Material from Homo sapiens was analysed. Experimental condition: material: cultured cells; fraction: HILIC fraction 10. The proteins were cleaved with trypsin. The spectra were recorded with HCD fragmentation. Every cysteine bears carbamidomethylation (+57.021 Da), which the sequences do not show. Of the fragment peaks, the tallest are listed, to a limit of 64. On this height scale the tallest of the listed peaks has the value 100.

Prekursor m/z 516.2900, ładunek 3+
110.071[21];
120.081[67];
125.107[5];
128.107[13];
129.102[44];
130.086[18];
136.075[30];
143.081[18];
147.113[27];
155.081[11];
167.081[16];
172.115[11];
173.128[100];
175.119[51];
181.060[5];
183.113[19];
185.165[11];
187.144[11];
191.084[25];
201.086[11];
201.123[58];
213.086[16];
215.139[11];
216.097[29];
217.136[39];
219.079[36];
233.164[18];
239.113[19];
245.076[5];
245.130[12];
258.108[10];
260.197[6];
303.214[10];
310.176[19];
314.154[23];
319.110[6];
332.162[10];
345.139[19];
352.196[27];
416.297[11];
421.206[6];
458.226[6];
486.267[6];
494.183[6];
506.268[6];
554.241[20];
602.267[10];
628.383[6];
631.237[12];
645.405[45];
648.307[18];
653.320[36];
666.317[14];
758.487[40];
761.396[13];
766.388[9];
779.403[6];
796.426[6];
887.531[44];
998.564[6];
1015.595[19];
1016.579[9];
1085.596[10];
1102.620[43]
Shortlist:
1. LSMLSQEIQTLKR 99%
Theoretical neutral mass: 1545.8549 Da; Cleavages seen: 10 of 12; Protein: Fasciculation and elongation protein zeta-2 (FEZ2, Q9UHY8); Residues: 191-203; Species: Homo sapiens; Neutral mass: 1545.848 Da; Stretches of unproven order: L1-S2, Q9-T10
Peak annotations: y1 at 175.119; y2 at 303.214; y3 at 416.297; y5 at 645.405; y6 at 758.487; y7 at 887.531; y8 at 1015.595; y9 at 1102.620; b2 at 201.123; b3 at 332.162; y5-NH3 at 628.383; y8-NH3 at 998.564; y9-NH3 at 1085.596; b2-H2O at 183.113; b3-H2O at 314.154; a2 at 173.128; SQE internal at 345.139; LSQE internal at 458.226